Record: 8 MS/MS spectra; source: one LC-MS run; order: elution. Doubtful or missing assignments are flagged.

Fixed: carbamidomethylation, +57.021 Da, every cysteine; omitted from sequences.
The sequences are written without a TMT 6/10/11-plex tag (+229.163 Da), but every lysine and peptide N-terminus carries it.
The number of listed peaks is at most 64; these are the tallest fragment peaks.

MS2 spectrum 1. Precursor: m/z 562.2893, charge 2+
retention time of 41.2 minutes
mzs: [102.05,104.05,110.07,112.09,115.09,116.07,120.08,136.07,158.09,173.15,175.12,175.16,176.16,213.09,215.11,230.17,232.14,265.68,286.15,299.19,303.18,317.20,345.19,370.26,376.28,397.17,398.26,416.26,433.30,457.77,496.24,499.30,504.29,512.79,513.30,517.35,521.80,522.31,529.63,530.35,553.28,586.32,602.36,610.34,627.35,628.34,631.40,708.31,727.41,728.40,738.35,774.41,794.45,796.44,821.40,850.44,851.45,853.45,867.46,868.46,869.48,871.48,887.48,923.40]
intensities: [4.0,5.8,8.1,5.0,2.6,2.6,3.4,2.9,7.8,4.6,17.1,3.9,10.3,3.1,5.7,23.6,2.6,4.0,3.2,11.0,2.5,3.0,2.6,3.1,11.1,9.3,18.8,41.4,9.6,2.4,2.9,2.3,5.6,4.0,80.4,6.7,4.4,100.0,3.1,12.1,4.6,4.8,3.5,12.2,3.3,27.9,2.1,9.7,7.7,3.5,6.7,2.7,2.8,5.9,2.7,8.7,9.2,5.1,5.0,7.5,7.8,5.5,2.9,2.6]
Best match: S[Phospho]VPDLAGR [near certain]
Elemental formula: C42[13C]4H80N12[15N]O17P; From protein: Ankyrin repeat domain-containing protein 27 (Ankrd27, Q3UMR0); Residues: 961-968; Order not fixed by the main ion series: P3-D4
Interpreted peaks:
R-NH3 immonium 112.09
y1-NH3 158.09
y1 175.12
int. PD 213.09
y2-NH3 215.11
intact tag 230.17
y2 232.14
y3-NH3 286.15
y3 303.18
b1 397.17
b2-H3PO4 398.26
y4 416.26
b2 496.24
p-H3PO4 2+ 513.30
p-H2O 2+ 553.28
b4-H3PO4 610.34
y6 628.34
b4 708.31
y7 727.41
b6-H3PO4 794.45
b5 821.40

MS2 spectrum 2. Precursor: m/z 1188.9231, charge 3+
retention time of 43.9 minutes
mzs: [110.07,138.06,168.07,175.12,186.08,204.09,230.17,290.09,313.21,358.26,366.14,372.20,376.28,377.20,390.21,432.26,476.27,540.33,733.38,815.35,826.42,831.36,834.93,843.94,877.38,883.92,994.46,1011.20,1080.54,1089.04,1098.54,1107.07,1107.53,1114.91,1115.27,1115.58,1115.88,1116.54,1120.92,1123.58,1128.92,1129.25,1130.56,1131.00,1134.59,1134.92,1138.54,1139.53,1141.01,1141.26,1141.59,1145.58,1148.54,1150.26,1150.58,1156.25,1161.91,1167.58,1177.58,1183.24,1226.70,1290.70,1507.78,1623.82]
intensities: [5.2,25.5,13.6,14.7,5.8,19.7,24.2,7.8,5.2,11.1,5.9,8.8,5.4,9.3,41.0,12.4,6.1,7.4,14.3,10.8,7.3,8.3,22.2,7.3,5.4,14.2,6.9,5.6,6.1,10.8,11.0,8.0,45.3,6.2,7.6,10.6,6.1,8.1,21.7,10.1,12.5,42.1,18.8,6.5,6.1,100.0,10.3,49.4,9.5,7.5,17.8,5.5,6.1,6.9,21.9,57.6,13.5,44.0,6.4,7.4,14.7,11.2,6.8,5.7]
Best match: M[Oxidation]VQASSQSLLPPAQDRPRS[Phospho]PVPSAFSDQSR [likely]
Interpreted peaks:
y1 175.12
intact tag 230.17
y3-H2O 372.20
b1 377.20
y3 390.21
b2 476.27
b3-CH4SO 540.33
y15-H3PO4 2+ 834.93
y15 2+ 883.92
y9 994.46
y20-H3PO4 2+ 1089.04
p-H3PO4 3+ 1156.25
p-CH4SO 3+ 1167.58
p-NH3 3+ 1183.24
b10-CH4SO 1226.70
b10 1290.70

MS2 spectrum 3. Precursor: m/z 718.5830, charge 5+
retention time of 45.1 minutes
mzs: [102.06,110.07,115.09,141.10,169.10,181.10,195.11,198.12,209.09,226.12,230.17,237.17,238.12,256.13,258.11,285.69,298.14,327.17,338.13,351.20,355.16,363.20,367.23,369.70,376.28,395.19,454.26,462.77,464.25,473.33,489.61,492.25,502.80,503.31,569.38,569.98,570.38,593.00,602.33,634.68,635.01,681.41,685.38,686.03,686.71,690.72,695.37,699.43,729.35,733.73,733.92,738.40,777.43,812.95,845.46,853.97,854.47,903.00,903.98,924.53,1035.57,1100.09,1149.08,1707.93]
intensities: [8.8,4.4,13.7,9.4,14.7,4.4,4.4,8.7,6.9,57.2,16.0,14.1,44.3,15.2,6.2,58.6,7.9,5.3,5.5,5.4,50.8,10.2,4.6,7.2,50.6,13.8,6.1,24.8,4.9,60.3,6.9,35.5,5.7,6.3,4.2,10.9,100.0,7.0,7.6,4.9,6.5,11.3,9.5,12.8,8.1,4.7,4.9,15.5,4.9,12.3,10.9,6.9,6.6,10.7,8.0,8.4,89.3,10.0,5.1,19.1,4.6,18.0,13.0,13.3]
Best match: HLEELEEKSAT[Phospho]PPPAEPASLPQEPPK [near certain]
Elemental formula: C149[13C]12H258N34[15N]3O52P; From protein: Ras GTPase-activating protein-binding protein 2 (G3bp2, P97379); Residues: 217-242; Order not fixed by the main ion series: L2-E4, L5-K8, T11-E16, P17-L20, P21-Q22
Interpreted peaks:
E immonium 102.06
H immonium 110.07
int. PA-CO 141.10
int. PA 169.10
int. PP 195.11
int. PQ-CO 198.12
int. PQ 226.12
intact tag 230.17
y2 2+ 237.17
int. PAS-H2O 238.12
int. PAS 256.13
int. QE 258.11
y3 2+ 285.69
int. PAE 298.14
int. PQE 355.16
int. PPPA 363.20
b1 367.23
b4 2+ 369.70
y1 376.28
int. PPAE 395.19
y6-NH3 2+ 454.26
y6 2+ 462.77
y2 473.33
b8 3+ 489.61
int. PPPAE 492.25
y3 570.38
y4-H2O 681.41
y4 699.43
b8 2+ 733.92
b4 738.40
b9 2+ 777.43
b10 2+ 812.95
b11-H3PO4 2+ 854.47
b12-H3PO4 2+ 903.00
y6 924.53
b15-H3PO4 2+ 1035.57
b16-H3PO4 2+ 1100.09
b16 2+ 1149.08
b11-H3PO4 1707.93

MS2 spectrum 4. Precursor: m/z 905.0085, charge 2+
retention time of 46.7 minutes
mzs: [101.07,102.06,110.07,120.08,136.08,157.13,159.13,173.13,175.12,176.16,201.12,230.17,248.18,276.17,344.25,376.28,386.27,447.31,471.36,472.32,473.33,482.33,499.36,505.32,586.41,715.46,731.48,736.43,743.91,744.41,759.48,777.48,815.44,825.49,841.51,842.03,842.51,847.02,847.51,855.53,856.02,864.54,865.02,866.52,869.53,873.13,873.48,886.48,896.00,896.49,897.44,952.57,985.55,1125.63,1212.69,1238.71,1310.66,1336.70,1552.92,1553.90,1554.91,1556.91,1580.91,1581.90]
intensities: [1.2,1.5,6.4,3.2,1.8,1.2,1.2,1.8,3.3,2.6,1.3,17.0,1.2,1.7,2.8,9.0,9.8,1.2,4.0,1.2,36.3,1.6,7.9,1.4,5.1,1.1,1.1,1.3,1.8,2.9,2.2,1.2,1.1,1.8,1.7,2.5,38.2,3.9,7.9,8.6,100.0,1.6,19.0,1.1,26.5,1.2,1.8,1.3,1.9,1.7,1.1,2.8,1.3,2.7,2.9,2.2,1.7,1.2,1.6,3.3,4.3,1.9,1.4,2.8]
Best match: RIPYT[Phospho]PGEIPK [near certain]
Elemental formula: C75[13C]8H136N17[15N]2O23P; From protein: UDP-glucose 6-dehydrogenase (Ugdh, O70475); Residues: 470-480; Order not fixed by the main ion series: P3-Y4, P6-E8
Interpreted peaks:
E immonium 102.06
Y immonium 136.08
intact tag 230.17
y1 376.28
b1 386.27
a2 471.36
y2 473.33
b2-NH3 482.33
b2 499.36
y3 586.41
a4 731.48
b4 759.48
b5-H3PO4 842.51
p-H3PO4 2+ 856.02
y6 869.53
p-H2O 2+ 896.00
p-NH3 2+ 896.49
y7-H3PO4 952.57
b8-H3PO4 1125.63
y9-H3PO4 1212.69
b9-H3PO4 1238.71
y9 1310.66
b9 1336.70

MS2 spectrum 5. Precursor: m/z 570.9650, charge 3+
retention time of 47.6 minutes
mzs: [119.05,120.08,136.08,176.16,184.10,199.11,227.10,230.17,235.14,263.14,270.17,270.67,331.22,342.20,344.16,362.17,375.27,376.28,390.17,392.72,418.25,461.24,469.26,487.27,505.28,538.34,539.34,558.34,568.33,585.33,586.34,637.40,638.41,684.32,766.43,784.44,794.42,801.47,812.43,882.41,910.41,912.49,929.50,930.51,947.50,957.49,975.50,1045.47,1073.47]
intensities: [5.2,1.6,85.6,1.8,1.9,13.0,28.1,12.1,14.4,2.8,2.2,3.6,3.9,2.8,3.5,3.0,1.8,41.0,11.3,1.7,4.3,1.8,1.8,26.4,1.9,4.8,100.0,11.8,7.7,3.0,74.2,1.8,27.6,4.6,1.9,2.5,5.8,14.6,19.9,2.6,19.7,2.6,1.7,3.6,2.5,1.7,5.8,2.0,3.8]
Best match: TSS[Phospho]VPEYVYK [near certain]
Elemental formula: C70[13C]8H122N13[15N]2O25P; From protein: Plakophilin-2 (Pkp2, Q9CQ73); Residues: 80-89; Order not fixed by the main ion series: S3-V4
Interpreted peaks:
Y immonium 136.08
int. PE-CO 199.11
int. PE 227.10
intact tag 230.17
int. YV-CO 235.14
int. YV 263.14
y2 2+ 270.17
b1 331.22
y1 376.28
int. PEY 390.17
y4-NH3 2+ 392.72
b2 418.25
b3-H3PO4 487.27
y6-H2O 2+ 505.28
y2 539.34
b4-H3PO4 586.34
y3 638.41
b4 684.32
y4 801.47
b6-H3PO4 812.43
b6 910.41
y5 930.51
b7-H3PO4 975.50
a7 1045.47
b7 1073.47

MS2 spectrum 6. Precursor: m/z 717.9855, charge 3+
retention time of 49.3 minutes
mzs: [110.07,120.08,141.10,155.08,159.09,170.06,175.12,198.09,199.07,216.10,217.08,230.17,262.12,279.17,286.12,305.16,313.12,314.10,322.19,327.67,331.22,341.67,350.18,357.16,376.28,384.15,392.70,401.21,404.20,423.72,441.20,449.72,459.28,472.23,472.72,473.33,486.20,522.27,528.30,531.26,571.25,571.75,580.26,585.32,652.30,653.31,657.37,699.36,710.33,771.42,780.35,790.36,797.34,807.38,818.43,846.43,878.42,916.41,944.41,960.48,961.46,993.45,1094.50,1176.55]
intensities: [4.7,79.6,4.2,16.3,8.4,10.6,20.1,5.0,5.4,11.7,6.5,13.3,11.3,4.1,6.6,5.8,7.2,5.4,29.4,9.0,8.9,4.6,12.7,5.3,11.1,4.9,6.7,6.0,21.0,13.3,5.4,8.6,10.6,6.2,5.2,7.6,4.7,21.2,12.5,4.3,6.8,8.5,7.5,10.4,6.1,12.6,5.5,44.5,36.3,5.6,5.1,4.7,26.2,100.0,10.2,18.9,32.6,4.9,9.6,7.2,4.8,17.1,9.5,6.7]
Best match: TQS[Phospho]GNFNTDAPGMAEFR [near certain]
Elemental formula: C85[13C]4H136N24[15N]O33PS; From protein: Liprin-beta-2 (Ppfibp2, O35711); Residues: 516-532; Order not fixed by the main ion series: S3-N5, A14-E15
Interpreted peaks:
F immonium 120.08
int. PG 155.08
y1 175.12
int. NT-H2O 198.09
int. TD-H2O 199.07
int. NT 216.10
int. TD 217.08
intact tag 230.17
int. NF 262.12
int. PGM 286.12
y2-NH3 305.16
y2 322.19
b1 331.22
int. APGM 357.16
y7 2+ 404.20
b2 459.28
int. PGMAE 486.20
y4 522.27
b3-H3PO4 528.30
b4-H3PO4 585.32
y5 653.31
b5-H3PO4 699.36
y6 710.33
y7-NH3 790.36
b5 797.34
y7 807.38
b6-H3PO4 846.43
y8 878.42
a6 916.41
b6 944.41
b7-H3PO4 960.48
y9 993.45
y10 1094.50
b9-H3PO4 1176.55

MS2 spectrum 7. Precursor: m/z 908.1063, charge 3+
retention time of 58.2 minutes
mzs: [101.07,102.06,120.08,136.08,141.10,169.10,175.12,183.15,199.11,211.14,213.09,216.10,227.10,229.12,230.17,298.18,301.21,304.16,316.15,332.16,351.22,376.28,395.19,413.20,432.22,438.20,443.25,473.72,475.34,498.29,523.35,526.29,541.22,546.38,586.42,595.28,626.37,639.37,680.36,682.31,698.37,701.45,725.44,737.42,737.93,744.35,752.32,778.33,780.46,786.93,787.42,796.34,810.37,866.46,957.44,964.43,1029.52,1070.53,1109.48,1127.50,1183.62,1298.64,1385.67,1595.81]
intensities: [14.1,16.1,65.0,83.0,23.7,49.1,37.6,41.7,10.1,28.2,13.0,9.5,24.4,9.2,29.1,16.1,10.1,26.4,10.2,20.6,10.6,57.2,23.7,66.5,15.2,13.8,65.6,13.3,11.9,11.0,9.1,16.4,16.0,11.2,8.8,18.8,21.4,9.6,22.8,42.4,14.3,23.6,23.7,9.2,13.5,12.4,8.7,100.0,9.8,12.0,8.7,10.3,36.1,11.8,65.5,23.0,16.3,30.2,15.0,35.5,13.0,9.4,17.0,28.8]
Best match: SGS[Phospho]PGTPAYPLSDLLFQSYQER [very likely] or S[Phospho]GSPGTPAYPLSDLLFQSYQER [long shot]
The fragments leave the site open.
Elemental formula: C116[13C]4H182N28[15N]O41P; From protein: Coiled-coil domain-containing protein 97 (Ccdc97, Q9DBT3); Residues: 210-231; Order not fixed by the main ion series: S1-S3, P4-T6, P7-A8, P10-L11
Interpreted peaks (best match):
Q immonium 101.07
E immonium 102.06
F immonium 120.08
Y immonium 136.08
int. PA-CO 141.10
int. PA 169.10
y1 175.12
int. PL-CO 183.15
int. TP 199.11
int. PL 211.14
int. QS 216.10
int. DL 229.12
intact tag 230.17
int. PLS 298.18
y2 304.16
int. LSD 316.15
int. PAY 332.16
int. PLSD 413.20
y3 432.22
b3-H3PO4 443.25
int. PLSDL 526.29
b3 541.22
y4 595.28
int. PLSDLL 639.37
y5 682.31
b6-H3PO4 698.37
b6-H2O 778.33
b6 796.34
y6 810.37
b8-H3PO4 866.46
y7 957.44
b8 964.43
b9-H3PO4 1029.52
y8 1070.53
b9-H2O 1109.48
b9 1127.50
y9 1183.62
y10 1298.64
y11 1385.67
y13 1595.81

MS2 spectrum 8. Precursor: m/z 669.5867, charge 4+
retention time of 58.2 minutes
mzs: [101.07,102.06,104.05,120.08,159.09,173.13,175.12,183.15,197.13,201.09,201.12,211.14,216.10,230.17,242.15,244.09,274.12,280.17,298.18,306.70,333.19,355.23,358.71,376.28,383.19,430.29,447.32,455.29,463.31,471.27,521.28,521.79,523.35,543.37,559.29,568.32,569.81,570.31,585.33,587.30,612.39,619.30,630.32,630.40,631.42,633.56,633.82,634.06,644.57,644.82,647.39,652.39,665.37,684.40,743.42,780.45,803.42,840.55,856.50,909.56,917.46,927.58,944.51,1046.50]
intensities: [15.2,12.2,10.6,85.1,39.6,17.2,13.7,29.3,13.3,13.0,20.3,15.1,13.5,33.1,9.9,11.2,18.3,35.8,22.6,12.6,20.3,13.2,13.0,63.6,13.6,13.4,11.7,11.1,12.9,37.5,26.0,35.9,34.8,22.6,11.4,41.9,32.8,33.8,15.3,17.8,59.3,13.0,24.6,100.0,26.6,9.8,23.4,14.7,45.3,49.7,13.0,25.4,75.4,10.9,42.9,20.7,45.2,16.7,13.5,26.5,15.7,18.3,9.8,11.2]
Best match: LSLSPISLAESWENSS[Phospho]PPPQAR [toss-up] or LSLSPISLAESWENS[Phospho]SPPPQAR [long shot] or LSLSPISLAES[Phospho]WENSSPPPQAR [long shot]
The fragments leave the site open.
From protein: Predicted gene 7694 (Gm7694, J3QNH8); Residues: 232-253
Interpreted peaks (best match):
Q immonium 101.07
E immonium 102.06
W immonium 159.09
y1 175.12
intact tag 230.17
int. LSP-H2O 280.17
int. LSP 298.18
y6 2+ 333.19
b2 430.29
y4 471.27
b3 543.37
y5 568.32
b4-H2O 612.39
b4 630.40
y6 665.37
b6 840.55
b7-H2O 909.56
b7 927.58

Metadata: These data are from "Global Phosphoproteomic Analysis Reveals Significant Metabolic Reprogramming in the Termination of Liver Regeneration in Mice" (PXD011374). The sample under study is from Mus musculus. Conditions of this sample: material: liver; extract: phosphopeptides (IMAC enrichment). Digestion was done with trypsin. Recorded with HCD fragmentation (instrument: Q Exactive Plus).